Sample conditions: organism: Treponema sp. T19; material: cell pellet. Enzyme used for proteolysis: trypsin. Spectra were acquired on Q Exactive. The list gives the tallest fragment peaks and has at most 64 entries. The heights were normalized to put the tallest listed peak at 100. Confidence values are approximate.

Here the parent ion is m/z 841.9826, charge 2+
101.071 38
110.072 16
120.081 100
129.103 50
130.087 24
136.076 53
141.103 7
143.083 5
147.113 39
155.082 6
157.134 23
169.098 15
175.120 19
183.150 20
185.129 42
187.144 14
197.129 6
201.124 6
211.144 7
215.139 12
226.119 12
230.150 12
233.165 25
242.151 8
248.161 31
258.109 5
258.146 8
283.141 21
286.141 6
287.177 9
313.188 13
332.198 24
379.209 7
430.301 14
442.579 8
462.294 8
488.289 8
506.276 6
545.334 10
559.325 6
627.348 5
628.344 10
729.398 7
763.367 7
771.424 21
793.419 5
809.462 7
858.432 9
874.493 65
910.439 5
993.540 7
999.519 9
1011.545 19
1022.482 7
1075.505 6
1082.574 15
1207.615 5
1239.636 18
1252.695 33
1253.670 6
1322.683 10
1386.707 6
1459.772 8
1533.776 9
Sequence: IAFVGLAHPDTVTLTK, probability 99%
Modifications: none; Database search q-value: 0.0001; Residues whose order the peaks leave open: I1-A2, L6-A7, P9-V12, T13-L14
Assigned peaks:
immonium H: 110.072
immonium F: 120.081
y1-H2O: 129.103
y1-NH3: 130.087
y1: 147.113
a2: 157.134
b2: 185.129
internal-TL-CO: 187.144
internal-TL-H2O: 197.129
internal-TV: 201.124
internal-TL: 215.139
y2-H2O: 230.150
internal-GLA: 242.151
y2: 248.161
b3: 332.198
internal-GLAH: 379.209
y4: 462.294
b5: 488.289
y9^2+: 506.276
b8: 809.462
y8: 874.493
y9-H2O: 993.540
y9: 1011.545
y12: 1252.695